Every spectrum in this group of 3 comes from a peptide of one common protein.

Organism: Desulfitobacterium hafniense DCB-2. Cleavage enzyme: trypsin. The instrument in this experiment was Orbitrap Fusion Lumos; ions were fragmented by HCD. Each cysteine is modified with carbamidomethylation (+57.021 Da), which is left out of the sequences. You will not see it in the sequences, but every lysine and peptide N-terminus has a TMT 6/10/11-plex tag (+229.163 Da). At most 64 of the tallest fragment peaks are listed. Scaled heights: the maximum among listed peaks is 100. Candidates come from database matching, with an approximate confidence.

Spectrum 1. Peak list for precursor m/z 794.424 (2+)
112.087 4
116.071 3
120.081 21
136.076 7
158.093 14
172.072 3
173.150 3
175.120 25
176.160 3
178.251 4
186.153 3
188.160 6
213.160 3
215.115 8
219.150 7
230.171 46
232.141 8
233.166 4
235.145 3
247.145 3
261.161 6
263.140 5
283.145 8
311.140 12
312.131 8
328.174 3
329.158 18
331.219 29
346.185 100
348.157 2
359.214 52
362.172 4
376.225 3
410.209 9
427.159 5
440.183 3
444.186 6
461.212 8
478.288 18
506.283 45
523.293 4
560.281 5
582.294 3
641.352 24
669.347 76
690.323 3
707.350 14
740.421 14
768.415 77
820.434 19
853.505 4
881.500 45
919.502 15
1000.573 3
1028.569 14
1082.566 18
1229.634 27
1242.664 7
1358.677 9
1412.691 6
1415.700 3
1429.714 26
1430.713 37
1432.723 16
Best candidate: EFYVIFVDNGR
Confidence in the match: near certain, 99%
Interpreted peaks:
346.185: y3
768.415: b4
669.347: b3
359.214: b1
230.171: intact tag
506.283: b2
881.500: b5
331.219: a1
1229.634: y10
175.120: y1
641.352: a3
120.081: imm F
820.434: y7
329.158: y3-17
1082.566: y9
478.288: a2
919.502: y8
1028.569: b6
158.093: y1-17
740.421: a4
707.350: y6
311.140: int. FY
410.209: int. FYV
232.141: y2
283.145: int. FY-28
215.115: y2-17
461.212: y4
1242.664: b8
136.076: imm Y
219.150: int. FV-28
261.161: int. IF
444.186: y4-17
263.140: int. YV
560.281: y5
853.505: a5
233.166: int. IF-28
523.293: int. FYVI
362.172: int. FVD
112.087: imm R-17
213.160: int. VI
1000.573: a6
376.225: int. YVI
690.323: y6-17
235.145: int. YV-28
247.145: int. FV
328.174: y3-18
172.072: int. NG

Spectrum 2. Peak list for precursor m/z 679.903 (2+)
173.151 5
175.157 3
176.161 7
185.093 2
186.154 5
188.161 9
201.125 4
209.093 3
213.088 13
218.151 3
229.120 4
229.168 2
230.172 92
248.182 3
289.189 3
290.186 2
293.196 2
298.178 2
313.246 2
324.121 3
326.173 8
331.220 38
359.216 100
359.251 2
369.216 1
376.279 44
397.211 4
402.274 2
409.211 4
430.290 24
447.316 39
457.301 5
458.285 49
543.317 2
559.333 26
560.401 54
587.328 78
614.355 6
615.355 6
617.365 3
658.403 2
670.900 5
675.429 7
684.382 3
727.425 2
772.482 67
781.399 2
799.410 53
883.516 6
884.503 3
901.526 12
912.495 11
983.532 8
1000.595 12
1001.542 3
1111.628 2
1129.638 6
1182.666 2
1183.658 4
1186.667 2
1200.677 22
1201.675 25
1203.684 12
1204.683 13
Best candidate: EVEPDIAK
Confidence in the match: near certain, 99%
Interpreted peaks:
359.216: b1
230.172: intact tag
587.328: b3
772.482: y5
560.401: y3
799.410: b5
458.285: b2
376.279: y1
447.316: y2
331.220: a1
559.333: a3
430.290: a2
213.088: int. PD
901.526: y6
1000.595: y7
912.495: b6
983.532: b7
326.173: int. VEP
675.429: y4
883.516: y6-18
670.900: precursor-18^2
201.125: int. VE-28
397.211: int. PDIA
229.120: int. VE
884.503: y6-17
684.382: b4
781.399: b5-18
658.403: y4-17
185.093: int. PD-28
359.251: y1-17

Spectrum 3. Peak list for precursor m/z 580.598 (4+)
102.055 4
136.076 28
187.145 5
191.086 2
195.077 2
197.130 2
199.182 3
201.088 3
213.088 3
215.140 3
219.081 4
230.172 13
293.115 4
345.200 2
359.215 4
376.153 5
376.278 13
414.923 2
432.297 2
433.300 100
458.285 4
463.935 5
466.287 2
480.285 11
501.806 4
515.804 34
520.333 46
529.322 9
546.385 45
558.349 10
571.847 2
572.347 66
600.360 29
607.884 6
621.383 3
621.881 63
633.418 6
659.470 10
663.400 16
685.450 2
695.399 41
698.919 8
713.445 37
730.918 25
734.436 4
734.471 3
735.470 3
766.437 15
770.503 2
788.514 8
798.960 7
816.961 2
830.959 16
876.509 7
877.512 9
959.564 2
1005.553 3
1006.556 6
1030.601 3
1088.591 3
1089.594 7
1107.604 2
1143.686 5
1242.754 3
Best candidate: DKQEALVM(+15.99)AAEIIGK
Confidence in the match: near certain, 99%
Interpreted peaks:
433.300: y2
572.347: b6^2
621.881: b7^2
546.385: y3
695.399: b8^2
515.804: b5^2
730.918: b9^2
830.959: b11^2
766.437: b10^2
376.278: y1
230.172: intact tag
480.285: b4^2
659.470: y4
788.514: y5
1143.686: b6
219.081: int. M(+15.99)A
102.055: imm E
1242.754: b7
1030.601: b5
201.088: int. EA
191.086: int. M(+15.99)A-28
345.200: b1
770.503: y5-18
959.564: b4

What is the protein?
4Fe-4S ferredoxin-type domain-containing protein (Dhaf_2910, B8FYL0).

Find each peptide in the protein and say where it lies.
DKQEALVMAAEIIGK (87-101), EVEPDIAK (172-179), EFYVIFVDNGR (291-301).

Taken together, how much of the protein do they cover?
The coverage comes to 34 of 400 residues, or 8%.